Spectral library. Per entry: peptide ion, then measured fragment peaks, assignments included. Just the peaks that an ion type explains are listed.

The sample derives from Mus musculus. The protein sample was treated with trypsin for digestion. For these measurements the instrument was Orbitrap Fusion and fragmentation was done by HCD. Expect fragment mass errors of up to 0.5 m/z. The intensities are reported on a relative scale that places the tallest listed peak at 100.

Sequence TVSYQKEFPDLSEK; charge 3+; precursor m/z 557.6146
{129.2, 29} y1-H2O
{147.0, 15} y1
{173.1, 100} a2
{201.1, 27} b2
{363.3, 10} y3
{476.3, 28} y4
{688.4, 29} y6
{736.1, 72} y12²⁺
{785.5, 14} y13²⁺
{835.4, 14} y7
{964.4, 15} y8
{965.5, 10} y8 13C
{1092.6, 12} y9
P(correct): 0.99

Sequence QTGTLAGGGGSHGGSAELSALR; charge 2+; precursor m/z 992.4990
{175.2, 8} y1
{388.2, 4} b4
{446.3, 5} y4
{559.4, 6} y5
{704.6, 14} b17-H2O²⁺
{741.6, 17} y7-H2O
{799.1, 7} y18²⁺
{878.2, 10} y20²⁺
{960.5, 20} y10
{983.8, 100} precursor-H2O²⁺
{1064.4, 4} b13-NH3
{1097.7, 6} y11
{1098.6, 4} y11 13C
{1298.6, 6} y14
{1299.7, 3} y14 13C
{1355.7, 4} y15
{1412.7, 8} y16
{1413.8, 6} y16 13C
P(correct): 0.99

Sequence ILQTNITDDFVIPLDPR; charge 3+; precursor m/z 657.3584
{120.2, 18} F immonium
{175.1, 7} y1
{199.2, 6} a2
{227.2, 5} b2
{272.2, 100} y2
{299.3, 18} y5²⁺
{355.4, 5} b3
{570.4, 5} b5
{597.4, 54} y5
{598.4, 19} y5 13C
{665.4, 4} b6-H2O
{666.4, 4} b6-NH3
{683.5, 8} b6
{710.5, 16} y6
{711.4, 8} y6 13C
{809.5, 6} y7
{1014.5, 14} b9
{1015.5, 8} b9 13C
{1144.6, 4} b10-NH3
{1161.5, 8} b10
{1162.6, 6} b10 13C
P(correct): 0.99